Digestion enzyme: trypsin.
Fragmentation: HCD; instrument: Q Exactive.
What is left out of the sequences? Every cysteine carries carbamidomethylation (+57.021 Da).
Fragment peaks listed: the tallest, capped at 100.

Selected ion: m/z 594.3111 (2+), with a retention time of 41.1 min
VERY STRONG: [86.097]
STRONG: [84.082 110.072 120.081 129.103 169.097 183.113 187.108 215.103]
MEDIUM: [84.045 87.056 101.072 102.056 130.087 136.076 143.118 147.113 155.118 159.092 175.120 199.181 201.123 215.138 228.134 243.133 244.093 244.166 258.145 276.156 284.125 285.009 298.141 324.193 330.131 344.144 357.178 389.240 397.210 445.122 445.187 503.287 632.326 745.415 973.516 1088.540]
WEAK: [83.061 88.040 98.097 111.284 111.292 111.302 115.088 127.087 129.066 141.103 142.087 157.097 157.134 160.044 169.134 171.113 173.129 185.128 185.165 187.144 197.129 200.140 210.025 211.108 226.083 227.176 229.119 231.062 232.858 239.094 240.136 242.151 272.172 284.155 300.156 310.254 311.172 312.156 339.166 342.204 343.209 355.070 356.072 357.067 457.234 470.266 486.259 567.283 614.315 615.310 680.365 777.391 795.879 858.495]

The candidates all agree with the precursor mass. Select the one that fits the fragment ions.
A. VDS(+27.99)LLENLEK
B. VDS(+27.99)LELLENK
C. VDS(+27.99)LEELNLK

Final answer: A, VDS(+27.99)LLENLEK.

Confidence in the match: 90%
Interpreted peaks: 84.045 -> imm. E-18, 84.082 -> imm. K-17, 86.097 -> imm. L/I, 87.056 -> imm. N, 88.040 -> imm. D, 102.056 -> imm. E, 129.103 -> y1-18, 130.087 -> y1-17, 147.113 -> y1, 187.108 -> a2, 215.103 -> b2, 258.145 -> y2-18, 276.156 -> y2, 324.193 -> internal S(+27.99)LL-18, 330.131 -> b3, 339.166 -> internal LEN-18, 342.204 -> internal S(+27.99)LL, 344.144 -> internal DS(+27.99)L, 357.178 -> internal LEN, 389.240 -> y3, 486.259 -> y4-17, 503.287 -> y4, 614.315 -> y5-18, 632.326 -> y5, 745.415 -> y6, 858.495 -> y7, 973.516 -> y8, 1088.540 -> y9